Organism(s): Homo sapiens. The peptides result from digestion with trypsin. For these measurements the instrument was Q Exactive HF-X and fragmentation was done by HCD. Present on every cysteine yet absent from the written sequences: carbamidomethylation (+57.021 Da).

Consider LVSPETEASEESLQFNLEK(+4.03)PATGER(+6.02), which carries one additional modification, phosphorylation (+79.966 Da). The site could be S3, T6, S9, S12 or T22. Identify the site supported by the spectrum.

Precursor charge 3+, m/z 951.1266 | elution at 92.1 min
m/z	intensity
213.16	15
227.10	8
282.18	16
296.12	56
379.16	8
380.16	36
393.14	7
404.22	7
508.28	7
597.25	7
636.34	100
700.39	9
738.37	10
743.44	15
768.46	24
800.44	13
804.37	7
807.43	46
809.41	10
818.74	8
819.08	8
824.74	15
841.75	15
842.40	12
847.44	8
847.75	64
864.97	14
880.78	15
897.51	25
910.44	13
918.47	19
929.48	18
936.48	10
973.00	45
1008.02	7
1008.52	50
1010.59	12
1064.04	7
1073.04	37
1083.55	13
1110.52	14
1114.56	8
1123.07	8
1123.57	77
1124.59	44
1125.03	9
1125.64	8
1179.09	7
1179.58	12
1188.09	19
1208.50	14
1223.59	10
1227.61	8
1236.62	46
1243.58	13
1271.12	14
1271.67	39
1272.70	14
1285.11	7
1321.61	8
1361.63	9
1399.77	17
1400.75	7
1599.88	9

The modification sits at S3, so the peptide is LVS(+79.97)PETEASEESLQFNLEK(+4.03)PATGER(+6.02). The observation of b3 at 380.16, y20^2 at 1123.57 and y22^2 at 1236.62 is consistent with S3 and inconsistent with T6. Ion(s) y18^2 at 1008.52, y20^2 at 1123.57 and y22^2 at 1236.62: match for S3, no match for S9. Checked against y18^2 at 1008.52, y20^2 at 1123.57 and y22^2 at 1236.62: S3 fits, no fit for S12.

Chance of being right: 99%
Ions assigned:
| m/z | ion |
|---|---|
| 213.16 | b2 |
| 227.10 | internal-PE |
| 282.18 | b3-H3PO4 |
| 380.16 | b3 |
| 508.28 | b5-H3PO4 |
| 636.34 | y6 |
| 700.39 | y12^2 |
| 738.37 | b7-H3PO4 |
| 768.46 | y7 |
| 800.44 | y14^2 |
| 809.41 | b8-H3PO4 |
| 824.74 | y22^3 |
| 864.97 | y15^2 |
| 897.51 | y8 |
| 918.47 | prec-H3PO4^3 |
| 929.48 | y16^2 |
| 973.00 | y17^2 |
| 1008.52 | y18^2 |
| 1010.59 | y9 |
| 1064.04 | y19-H2O^2 |
| 1073.04 | y19^2 |
| 1114.56 | y20-H2O^2 |
| 1123.57 | y20^2 |
| 1179.09 | y21-H2O^2 |
| 1179.58 | y21-NH3^2 |
| 1188.09 | y21^2 |
| 1227.61 | y22-H2O^2 |
| 1236.62 | y22^2 |
| 1271.12 | y23-H3PO4^2 |
| 1399.77 | y12 |
| 1599.88 | y14 |